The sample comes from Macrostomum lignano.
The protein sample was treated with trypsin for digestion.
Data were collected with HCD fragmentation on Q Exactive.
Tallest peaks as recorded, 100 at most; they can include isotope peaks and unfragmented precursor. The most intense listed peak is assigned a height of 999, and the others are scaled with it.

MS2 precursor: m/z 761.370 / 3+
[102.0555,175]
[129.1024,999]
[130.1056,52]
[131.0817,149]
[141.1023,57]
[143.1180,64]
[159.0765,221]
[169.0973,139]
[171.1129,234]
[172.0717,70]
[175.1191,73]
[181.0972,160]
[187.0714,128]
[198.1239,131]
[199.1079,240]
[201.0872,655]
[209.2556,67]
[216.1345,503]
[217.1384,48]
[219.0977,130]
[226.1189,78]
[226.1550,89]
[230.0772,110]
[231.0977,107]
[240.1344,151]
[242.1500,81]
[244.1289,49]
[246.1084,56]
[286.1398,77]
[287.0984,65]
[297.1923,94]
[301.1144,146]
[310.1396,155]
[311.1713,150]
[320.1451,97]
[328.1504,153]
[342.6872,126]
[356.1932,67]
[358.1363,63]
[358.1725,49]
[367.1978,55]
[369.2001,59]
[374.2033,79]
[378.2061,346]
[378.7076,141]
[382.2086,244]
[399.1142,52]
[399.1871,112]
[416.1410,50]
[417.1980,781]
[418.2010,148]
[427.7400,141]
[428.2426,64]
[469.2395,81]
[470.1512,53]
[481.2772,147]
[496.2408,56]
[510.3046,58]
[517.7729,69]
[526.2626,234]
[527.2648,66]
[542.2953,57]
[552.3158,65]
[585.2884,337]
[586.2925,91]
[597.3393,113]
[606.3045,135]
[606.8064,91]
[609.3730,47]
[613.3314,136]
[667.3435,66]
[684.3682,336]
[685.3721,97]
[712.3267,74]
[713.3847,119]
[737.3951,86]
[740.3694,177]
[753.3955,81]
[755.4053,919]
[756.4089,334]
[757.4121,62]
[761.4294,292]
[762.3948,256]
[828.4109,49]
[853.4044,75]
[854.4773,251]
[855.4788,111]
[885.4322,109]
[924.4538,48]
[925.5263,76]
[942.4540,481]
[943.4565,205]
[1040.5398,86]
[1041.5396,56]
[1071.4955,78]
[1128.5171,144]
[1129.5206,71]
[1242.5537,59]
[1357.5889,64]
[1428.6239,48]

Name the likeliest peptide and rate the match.
#1 SASKPAAAAVADNGEGGDKPAPTEA, probability 0.99

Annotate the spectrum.
y2: 219.0977
y3: 320.1451
y4: 417.1980
y6: 585.2884
y7: 713.3847
y8: 828.4109
y9: 885.4322
y10: 942.4540
y11: 1071.4955
y12: 1128.5171
y13: 1242.5537
y14: 1357.5889
y15: 1428.6239
b2: 159.0765
b3: 246.1084
b4: 374.2033
b6: 542.2953
b7: 613.3314
b8: 684.3682
b8^2: 342.6872
b9: 755.4053
b9^2: 378.2061
b10: 854.4773
b10^2: 427.7400
b12: 1040.5398
b14^2: 606.3045
y2-18: 201.0872
y4-18: 399.1871
b4-18: 356.1932
b8-17: 667.3435
b9-18: 737.3951
b9-18^2: 369.2001
a2: 131.0817
PA-28 internal: 141.1023
AV-28 internal: 143.1180
PA internal: 169.0973
AV internal: 171.1129
NG internal: 172.0717
PT-18 internal: 181.0972
AD internal: 187.0714
SK-18 internal: 198.1239
PT internal: 199.1079
SK internal: 216.1345
KP internal: 226.1550
DN internal: 230.0772
TE internal: 231.0977
PAA internal: 240.1344
AAV internal: 242.1500
DK internal: 244.1289
VAD internal: 286.1398
DNG internal: 287.0984
KPA internal: 297.1923
ADN internal: 301.1144
PTE-18 internal: 310.1396
PAAA internal: 311.1713
PTE internal: 328.1504
ADNG internal: 358.1363
GGDK internal: 358.1725
PAPT internal: 367.1978
PAAAA internal: 382.2086
DNGE internal: 416.1410
PAAAAV internal: 481.2772
PAPTE internal: 496.2408
Imm-E: 102.0555
SK internal+i: 217.1384
b9^2+i: 378.7076
y4+i: 418.2010
b10^2+i: 428.2426
y6+i: 586.2925
b14^2+i: 606.8064
b8+i: 685.3721
b9+i: 756.4089
b9+2i: 757.4121
b10+i: 855.4788
y10+i: 943.4565
b12+i: 1041.5396
y12+i: 1129.5206

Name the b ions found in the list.
b2, b3, b4, b6, b7, b8, b9, b10, b12 and b14.

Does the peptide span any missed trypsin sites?
No, none.

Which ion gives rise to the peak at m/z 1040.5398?
The peak at m/z 1040.5398 comes from b12, that is, the first 12 residues (SASKPAAAAVAD), charge 1+.